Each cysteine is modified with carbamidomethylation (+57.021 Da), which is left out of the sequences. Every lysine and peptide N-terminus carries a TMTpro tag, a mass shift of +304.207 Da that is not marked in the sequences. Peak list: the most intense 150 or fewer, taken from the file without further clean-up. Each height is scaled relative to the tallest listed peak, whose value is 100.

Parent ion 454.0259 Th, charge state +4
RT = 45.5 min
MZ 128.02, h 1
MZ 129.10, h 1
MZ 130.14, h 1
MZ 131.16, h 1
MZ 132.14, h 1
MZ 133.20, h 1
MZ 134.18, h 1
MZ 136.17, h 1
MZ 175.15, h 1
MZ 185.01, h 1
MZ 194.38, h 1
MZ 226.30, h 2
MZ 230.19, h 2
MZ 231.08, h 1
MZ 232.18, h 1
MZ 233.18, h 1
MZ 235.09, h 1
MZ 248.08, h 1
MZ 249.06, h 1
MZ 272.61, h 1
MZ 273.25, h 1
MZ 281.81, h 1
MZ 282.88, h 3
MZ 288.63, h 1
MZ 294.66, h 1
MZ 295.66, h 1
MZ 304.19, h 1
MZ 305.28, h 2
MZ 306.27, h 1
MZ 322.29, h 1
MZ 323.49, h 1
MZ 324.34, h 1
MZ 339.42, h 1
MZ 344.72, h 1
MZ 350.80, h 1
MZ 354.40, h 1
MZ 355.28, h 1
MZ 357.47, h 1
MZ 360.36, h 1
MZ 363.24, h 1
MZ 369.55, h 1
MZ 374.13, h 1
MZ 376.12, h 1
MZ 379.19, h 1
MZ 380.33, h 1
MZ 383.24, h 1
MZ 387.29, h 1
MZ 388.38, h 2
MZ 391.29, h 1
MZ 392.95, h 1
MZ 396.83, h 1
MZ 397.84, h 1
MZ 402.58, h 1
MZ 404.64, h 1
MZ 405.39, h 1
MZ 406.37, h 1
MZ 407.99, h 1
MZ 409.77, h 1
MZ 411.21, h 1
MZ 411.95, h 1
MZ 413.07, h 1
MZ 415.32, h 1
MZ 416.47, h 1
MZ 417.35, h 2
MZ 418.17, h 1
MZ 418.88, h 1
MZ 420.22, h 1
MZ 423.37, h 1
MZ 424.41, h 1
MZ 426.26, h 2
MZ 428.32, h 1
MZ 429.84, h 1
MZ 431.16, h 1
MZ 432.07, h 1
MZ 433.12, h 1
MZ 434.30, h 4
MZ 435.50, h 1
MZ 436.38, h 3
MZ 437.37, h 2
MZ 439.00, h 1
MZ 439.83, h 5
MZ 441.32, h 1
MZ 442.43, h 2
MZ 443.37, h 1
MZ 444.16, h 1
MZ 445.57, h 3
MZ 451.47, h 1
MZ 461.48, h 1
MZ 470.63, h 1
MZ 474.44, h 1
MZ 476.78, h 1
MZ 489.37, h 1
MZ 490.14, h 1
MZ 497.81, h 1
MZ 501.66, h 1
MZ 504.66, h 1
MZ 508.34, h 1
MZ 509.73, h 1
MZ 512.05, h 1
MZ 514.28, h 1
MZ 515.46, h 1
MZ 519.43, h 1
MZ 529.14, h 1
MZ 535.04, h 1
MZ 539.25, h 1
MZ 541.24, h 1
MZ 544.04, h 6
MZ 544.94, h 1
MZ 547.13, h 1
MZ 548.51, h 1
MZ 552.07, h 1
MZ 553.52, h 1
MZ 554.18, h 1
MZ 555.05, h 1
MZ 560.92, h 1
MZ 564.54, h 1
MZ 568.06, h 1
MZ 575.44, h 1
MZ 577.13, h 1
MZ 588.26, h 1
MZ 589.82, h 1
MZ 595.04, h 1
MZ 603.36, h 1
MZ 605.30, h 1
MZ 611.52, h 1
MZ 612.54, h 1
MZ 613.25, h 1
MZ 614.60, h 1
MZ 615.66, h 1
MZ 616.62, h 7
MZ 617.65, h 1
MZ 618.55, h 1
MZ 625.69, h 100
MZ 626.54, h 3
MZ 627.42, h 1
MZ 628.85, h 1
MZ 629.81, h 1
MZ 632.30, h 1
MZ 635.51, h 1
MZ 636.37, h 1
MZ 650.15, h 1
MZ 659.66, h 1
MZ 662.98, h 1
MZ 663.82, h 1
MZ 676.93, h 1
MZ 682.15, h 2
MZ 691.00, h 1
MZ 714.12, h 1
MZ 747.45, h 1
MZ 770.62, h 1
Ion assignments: 226.30 is y1++, 282.88 is y2++, 434.30 is y1-NH3, 442.43 is y8+++, 544.04 is b7++, 616.62 is b8-H2O++, 625.69 is b8++
Call: ALTQRPDYIK
How sure: confident
Modifications: only the fixed ones; Formula: C70[13C]14H139N17[15N]4O22; Mass error: -0.5 ppm; Bonds covered: 4 of 9; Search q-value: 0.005; Source protein: Anaphase-promoting complex subunit 7 (ANAPC7, Q9UJX3); Protein's organism: Homo sapiens; Order not fixed by the main ion series: A1-L2, T3-D7

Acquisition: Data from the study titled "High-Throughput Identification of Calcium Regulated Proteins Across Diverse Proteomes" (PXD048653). The material is from Homo sapiens. HEK293T lysate mixed with EGTA, CaCl2, MgCl2 or both, heated 42-62 °C, soluble fraction collected; reduced, alkylated, SP3 cleanup, LysC/trypsin digestion, TMTpro labelling, fractionation; Orbitrap Eclipse LC-MS/MS. Sample conditions: strain: HEK293T; material: cell lysate, soluble fraction after heating; treatment: thermal gradient 42-62 °C (PISA). The protease used was trypsin. These are CID spectra acquired on Orbitrap Eclipse. MS2 resolution: low (0.5 m/z tolerance).